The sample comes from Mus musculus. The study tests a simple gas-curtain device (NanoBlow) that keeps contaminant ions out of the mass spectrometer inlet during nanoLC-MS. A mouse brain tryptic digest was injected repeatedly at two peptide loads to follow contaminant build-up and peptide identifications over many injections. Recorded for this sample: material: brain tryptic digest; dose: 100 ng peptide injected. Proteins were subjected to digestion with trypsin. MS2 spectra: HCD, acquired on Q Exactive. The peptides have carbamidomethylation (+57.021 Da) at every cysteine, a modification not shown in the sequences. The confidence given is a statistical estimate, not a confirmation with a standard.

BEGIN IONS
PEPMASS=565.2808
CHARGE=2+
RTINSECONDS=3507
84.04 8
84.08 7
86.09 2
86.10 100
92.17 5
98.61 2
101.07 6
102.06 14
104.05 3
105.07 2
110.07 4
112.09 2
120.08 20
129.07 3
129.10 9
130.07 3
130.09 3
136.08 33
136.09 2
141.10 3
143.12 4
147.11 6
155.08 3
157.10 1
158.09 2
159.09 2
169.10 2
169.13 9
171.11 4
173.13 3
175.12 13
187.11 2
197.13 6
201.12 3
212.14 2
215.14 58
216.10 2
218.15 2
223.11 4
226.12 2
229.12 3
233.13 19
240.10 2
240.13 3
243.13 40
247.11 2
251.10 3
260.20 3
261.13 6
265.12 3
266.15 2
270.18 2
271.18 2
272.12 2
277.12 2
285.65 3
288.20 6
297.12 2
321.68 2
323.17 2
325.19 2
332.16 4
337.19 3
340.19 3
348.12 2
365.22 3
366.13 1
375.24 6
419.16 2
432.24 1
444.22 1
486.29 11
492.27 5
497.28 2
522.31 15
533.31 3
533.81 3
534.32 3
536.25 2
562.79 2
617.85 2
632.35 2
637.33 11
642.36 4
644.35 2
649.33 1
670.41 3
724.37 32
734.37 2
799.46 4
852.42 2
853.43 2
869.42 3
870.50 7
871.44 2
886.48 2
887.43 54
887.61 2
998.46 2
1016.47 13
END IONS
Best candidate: LEYSDFSIR
Confidence: 0.99
Other possibilities: -
Chemical formula: C51H76N12O17
Monoisotopic mass: 1128.5451 Da
Explained intensity: 65%
Protein's organism: Mus musculus
Stretches of unproven order: none
Peaks accounted for:
| m/z | ion |
|---|---|
| 84.04 | immonium E-H2O |
| 86.10 | immonium L/I |
| 102.06 | immonium E |
| 112.09 | immonium R-NH3 |
| 120.08 | immonium F |
| 136.08 | immonium Y |
| 158.09 | y1-NH3 |
| 173.13 | internal SI-CO |
| 175.12 | y1 |
| 201.12 | internal SI |
| 215.14 | a2 |
| 223.11 | internal YS-CO |
| 243.13 | b2 |
| 251.10 | internal YS |
| 271.18 | y2-NH3 |
| 288.20 | y2 |
| 348.12 | internal YSD-H2O |
| 366.13 | internal YSD |
| 375.24 | y3 |
| 444.22 | y7 2+ |
| 522.31 | y4 |
| 637.33 | y5 |
| 724.37 | y6 |
| 869.42 | y7-H2O |
| 887.43 | y7 |
| 998.46 | y8-H2O |
| 1016.47 | y8 |
Further peaks fit a co-eluting peptide: M(ox)IAEAIPELK, charge 2, m/z 565.81; its peaks: y1 147.11, y2 260.20, b2 261.13, b3 332.16, y4 486.29, y7 799.46, y8 870.50